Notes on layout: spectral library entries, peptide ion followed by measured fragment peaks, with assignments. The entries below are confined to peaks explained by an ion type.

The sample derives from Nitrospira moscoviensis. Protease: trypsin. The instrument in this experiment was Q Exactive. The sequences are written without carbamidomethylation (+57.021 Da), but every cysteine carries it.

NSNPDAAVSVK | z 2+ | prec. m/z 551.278
87.055 = 100 = a1, 88.039 = 23 = D immonium, 129.102 = 14 = y1-H2O,
147.112 = 23 = y1, 174.087 = 33 = a2, 184.071 = 14 = b2-H2O,
185.055 = 21 = b2-NH3, 202.081 = 73 = b2, 284.124 = 19 = internal-PDA,
299.096 = 10 = b3-NH3, 333.211 = 27 = y3, 355.159 = 20 = internal-PDAA,
393.720 = 31 = y8 2+, 432.280 = 13 = y4, 454.226 = 11 = internal-PDAAV,
503.315 = 11 = y5, 574.354 = 18 = y6, 786.431 = 55 = y8
Confidence: 99%

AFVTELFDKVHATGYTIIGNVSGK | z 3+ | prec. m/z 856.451
183.112 = 8 = internal-VT-H2O, 186.123 = 6 = y2-H2O, 191.117 = 85 = a2,
201.122 = 13 = internal-VT, 203.102 = 7 = internal-TE-CO, 204.133 = 15 = y2,
219.112 = 100 = b2, 231.096 = 17 = internal-TE, 273.157 = 6 = y3-H2O,
291.164 = 38 = y3, 312.154 = 7 = internal-VTE-H2O, 318.179 = 17 = b3,
330.167 = 6 = internal-VTE, 344.179 = 12 = internal-TEL, 390.235 = 11 = y4,
401.217 = 8 = b4-H2O, 419.227 = 10 = b4, 504.277 = 9 = y5,
530.258 = 9 = b5-H2O, 548.268 = 6 = b5, 561.296 = 44 = y6,
644.338 = 6 = b11 2+, 674.379 = 29 = y7, 709.370 = 7 = y14 2+,
787.464 = 11 = y8, 822.959 = 7 = y16 2+, 888.511 = 15 = y9,
953.997 = 6 = y18 2+, 954.497 = 9 = y18 2+ isotope, 1010.539 = 7 = y19 2+,
1051.570 = 7 = y10, 1108.591 = 13 = y11, 1125.583 = 11 = y21 2+,
1150.610 = 7 = b10, 1209.642 = 17 = y12, 1280.674 = 17 = y13,
1417.735 = 17 = y14
Confidence: 99%